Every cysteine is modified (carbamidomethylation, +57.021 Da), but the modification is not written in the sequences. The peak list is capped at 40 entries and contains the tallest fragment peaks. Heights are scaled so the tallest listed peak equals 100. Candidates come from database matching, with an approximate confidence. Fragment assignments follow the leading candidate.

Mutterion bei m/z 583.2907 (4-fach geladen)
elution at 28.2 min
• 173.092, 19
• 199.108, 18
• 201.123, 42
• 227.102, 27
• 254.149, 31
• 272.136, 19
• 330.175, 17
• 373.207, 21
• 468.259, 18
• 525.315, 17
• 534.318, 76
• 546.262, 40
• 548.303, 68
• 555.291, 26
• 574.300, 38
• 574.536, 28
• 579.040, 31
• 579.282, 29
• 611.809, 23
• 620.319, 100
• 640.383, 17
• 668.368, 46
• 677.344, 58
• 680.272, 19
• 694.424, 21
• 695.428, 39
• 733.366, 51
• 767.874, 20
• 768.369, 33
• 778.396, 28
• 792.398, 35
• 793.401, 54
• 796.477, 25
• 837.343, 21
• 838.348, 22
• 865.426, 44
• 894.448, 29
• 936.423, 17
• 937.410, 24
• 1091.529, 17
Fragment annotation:
| m/z | ion |
|---|---|
| 199.108 | internal PE-CO |
| 201.123 | internal SL |
| 227.102 | internal PE |
| 272.136 | b2 |
| 330.175 | y6-H2O^2 |
| 468.259 | b4 |
| 546.262 | y10^2 |
| 548.303 | y5 |
| 555.291 | b5 |
| 579.040 | p-NH3^4 |
| 611.809 | b11-NH3^2 |
| 620.319 | b11^2 |
| 668.368 | b6 |
| 677.344 | y6 |
| 733.366 | b13^2 |
| 767.874 | b14-H2O^2 |
| 768.369 | b14-NH3^2 |
| 778.396 | y7 |
| 796.477 | b7 |
| 865.426 | y8 |
| 1091.529 | y10 |
Putative IDs:
  DRPVSLKNEEAPESTEGSKEK, secure, 99%
Modifications: none | Elemental formula: C96H160N28O39 | Error: -2.6 ppm | Explained intensity: 57% | Cleavages seen: 10 of 20 | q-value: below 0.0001 | Taxon: Cricetulus griseus | Observed mass: 2329.134 Da | Order not shown by the fragments: D1-R2, P3-V4, N8-A11, P12-E13, G17-K21

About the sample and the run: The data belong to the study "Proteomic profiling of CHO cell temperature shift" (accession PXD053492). Organism(s): Cricetulus griseus. Sample details: strain: CHO-K1 (monoclonal antibody producing); material: cells; medium: SFM-II; treatment: 37 °C (no shift). The peptides result from digestion with trypsin. The fragmentation method was HCD, and the measurements were made on Orbitrap Eclipse.